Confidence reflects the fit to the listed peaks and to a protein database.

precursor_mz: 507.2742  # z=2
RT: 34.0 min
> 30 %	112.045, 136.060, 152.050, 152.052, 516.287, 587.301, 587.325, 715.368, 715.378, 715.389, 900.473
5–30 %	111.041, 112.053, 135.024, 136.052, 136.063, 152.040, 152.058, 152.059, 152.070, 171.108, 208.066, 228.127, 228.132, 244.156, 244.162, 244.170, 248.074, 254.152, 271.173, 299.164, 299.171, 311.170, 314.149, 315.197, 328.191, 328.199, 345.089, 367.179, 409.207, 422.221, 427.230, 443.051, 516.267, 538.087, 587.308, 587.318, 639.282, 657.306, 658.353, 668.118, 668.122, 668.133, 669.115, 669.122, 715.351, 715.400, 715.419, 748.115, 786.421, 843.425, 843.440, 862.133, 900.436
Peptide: IGGAGAAGGSAPK
Confidence in the match: 99%
PTMs: none
Intensity explained: 20%
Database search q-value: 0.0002
Organism: Chlamydomonas reinhardtii
Order not shown by the fragments: G8-S10, P12-K13
Assigned peaks:
b3+	228.132
y2+	244.162
b4+	299.171
y3+	315.197
y11++	422.221
b6+	427.230
y6+	516.287
y7+	587.318
y8+	658.353
y9+	715.378
y10+	786.421
y11+	843.425
y12+	900.436

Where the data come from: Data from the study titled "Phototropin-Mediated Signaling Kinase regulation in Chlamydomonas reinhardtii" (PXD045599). This one is from Chlamydomonas reinhardtii. Proteolysis: trypsin. These spectra were measured on TripleTOF 5600.